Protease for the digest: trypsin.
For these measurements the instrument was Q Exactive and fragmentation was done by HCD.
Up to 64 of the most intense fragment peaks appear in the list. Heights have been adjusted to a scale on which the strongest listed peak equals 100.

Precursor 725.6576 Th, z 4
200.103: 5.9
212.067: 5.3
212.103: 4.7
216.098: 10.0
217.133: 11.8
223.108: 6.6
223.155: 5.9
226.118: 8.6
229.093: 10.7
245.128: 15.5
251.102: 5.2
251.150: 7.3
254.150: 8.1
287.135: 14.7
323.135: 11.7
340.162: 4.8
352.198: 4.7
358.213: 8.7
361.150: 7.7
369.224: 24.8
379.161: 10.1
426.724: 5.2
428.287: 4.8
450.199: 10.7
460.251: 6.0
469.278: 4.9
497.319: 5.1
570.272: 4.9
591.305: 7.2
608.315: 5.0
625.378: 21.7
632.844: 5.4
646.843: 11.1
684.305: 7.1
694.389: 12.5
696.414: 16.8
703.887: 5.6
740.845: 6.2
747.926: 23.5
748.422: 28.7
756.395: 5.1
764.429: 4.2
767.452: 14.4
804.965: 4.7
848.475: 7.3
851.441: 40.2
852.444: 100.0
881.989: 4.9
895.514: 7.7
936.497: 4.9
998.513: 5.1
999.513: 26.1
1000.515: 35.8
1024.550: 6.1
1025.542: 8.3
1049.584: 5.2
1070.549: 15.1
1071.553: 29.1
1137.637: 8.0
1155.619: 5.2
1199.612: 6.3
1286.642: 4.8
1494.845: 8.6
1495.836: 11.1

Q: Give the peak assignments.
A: y3 (369.224), y4 (497.319), y6 (625.378), y7 (696.414), y8 (767.452), y9 (895.514), y10 (1024.550), y11 (1137.637), y14 (1494.845), y14^2 (747.926), y24^3 (848.475), b2 (229.093), b11 (1155.619), b12^2 (646.843), b16^2 (881.989), y3-NH3 (352.198), b2-NH3 (212.067), b3-NH3 (340.162), internal AAG (200.103), internal PGV (254.150), internal IPF (358.213), y14^2 iso1 (748.422), y14 iso1 (1495.836)

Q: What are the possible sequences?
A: NNKPGVLN[Deamidated]GFIHIPFILEQAAGAKPPR
Certainty: fairly confident, 85%

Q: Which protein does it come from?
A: Pyrrolidone-carboxylate peptidase (pcp, B5Y5X6, Coprothermobacter proteolyticus), residues 156 to 182.

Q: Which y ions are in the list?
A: y3, y4, y6, y7, y8, y9, y10, y11, y14 and y24.

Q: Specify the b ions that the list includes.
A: b2, b11, b12 and b16.

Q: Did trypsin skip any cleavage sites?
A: None present.